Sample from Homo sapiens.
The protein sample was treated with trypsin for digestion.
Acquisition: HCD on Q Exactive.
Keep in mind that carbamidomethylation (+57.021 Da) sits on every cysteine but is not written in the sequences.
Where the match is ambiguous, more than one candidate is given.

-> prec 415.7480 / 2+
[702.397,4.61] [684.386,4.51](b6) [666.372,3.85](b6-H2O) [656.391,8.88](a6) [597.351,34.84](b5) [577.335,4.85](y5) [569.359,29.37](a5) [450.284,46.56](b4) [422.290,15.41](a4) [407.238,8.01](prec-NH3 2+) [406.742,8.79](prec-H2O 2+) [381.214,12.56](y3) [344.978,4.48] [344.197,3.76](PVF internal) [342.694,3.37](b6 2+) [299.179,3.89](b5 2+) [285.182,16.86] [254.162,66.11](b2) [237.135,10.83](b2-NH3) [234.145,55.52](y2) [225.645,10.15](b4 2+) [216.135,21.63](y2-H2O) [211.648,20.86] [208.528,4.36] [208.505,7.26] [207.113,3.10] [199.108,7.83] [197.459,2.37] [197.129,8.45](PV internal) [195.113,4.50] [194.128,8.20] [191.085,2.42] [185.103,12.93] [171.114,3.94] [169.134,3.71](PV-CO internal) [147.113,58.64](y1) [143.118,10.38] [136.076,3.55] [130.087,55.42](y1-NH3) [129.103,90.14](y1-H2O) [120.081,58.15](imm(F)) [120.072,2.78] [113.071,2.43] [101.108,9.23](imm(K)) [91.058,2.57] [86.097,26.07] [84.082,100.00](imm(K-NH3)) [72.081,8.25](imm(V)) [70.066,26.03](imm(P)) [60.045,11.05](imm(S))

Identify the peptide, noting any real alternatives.
PRPVFSK (prob. 85%); else something unlisted (prob. 15%)

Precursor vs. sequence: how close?
The theoretical value, m/z 415.7478, yields a relative error of +0.5 ppm.

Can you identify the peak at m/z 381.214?
m/z: 381.214 | Ion: y3 | Description: the last 3 residues (FSK), charge 1+

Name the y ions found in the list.
y1, y2, y3 and y5.